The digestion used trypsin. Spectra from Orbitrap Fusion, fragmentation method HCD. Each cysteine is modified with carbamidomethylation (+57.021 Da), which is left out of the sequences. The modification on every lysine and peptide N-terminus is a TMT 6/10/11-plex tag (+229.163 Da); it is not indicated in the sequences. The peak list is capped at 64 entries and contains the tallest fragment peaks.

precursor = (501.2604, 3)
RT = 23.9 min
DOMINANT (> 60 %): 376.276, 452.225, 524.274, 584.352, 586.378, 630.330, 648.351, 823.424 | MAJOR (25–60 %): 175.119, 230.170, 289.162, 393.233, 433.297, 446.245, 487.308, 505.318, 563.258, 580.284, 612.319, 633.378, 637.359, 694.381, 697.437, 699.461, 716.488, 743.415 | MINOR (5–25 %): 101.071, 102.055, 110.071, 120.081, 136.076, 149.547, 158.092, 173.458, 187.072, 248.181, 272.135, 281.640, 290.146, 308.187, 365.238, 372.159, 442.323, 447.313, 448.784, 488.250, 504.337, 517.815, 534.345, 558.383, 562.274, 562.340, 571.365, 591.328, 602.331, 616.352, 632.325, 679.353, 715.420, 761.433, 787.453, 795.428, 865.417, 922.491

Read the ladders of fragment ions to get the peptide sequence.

The uncharged mass of the precursor at m/z 501.2604 (3+) is 1500.759 Da.

From a start of water plus a proton (19.018), the y ions read from the C-terminal end:
y1 175.119: +156.101 = R
y(n) 289.162: +114.043 = perhaps N, or G + G
y(n) 452.225: +163.063 = Y
y(n) 580.284: +128.059 = Q
y(n) 679.353: +99.069 = V
y(n) 865.417: +186.064 = tentatively W, or A + D, or E + G, order unknown
Taking the last y ion from MH+ leaves 636.35 = a gap (residues unknown)

b ions in order from the N-terminus, measured from a proton (1.007):
b1 393.233: +392.226 = Y with the terminal +229.16
b2 524.274: +131.041 = M
b3 637.359: +113.085 = L/I
b4 694.381: +57.022 = G
b5 823.424: +129.043 = E
b6 922.491: +99.067 = V

That gives YMLGEVQY[gap 114.043]R; these steps do not settle the rest. Each L may be isoleucine.

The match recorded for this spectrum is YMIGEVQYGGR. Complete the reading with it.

Gap 114.043 -> GG (114.043)
Calculated mass 1500.760 Da; observed 1500.759 Da.

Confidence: almost certain
Labelled peaks:
823.424 → b5
452.225 → y4
524.274 → b2
580.284 → y5
694.381 → b4
230.170 → cleaved tag
289.162 → y3
637.359 → b3
563.258 → y5-NH3
175.119 → y1
393.233 → b1
795.428 → a5
679.353 → y6
136.076 → imm. Y
102.055 → imm. E
365.238 → a1
922.491 → b6
101.071 → imm. Q
158.092 → y1-NH3
865.417 → y8
272.135 → y3-NH3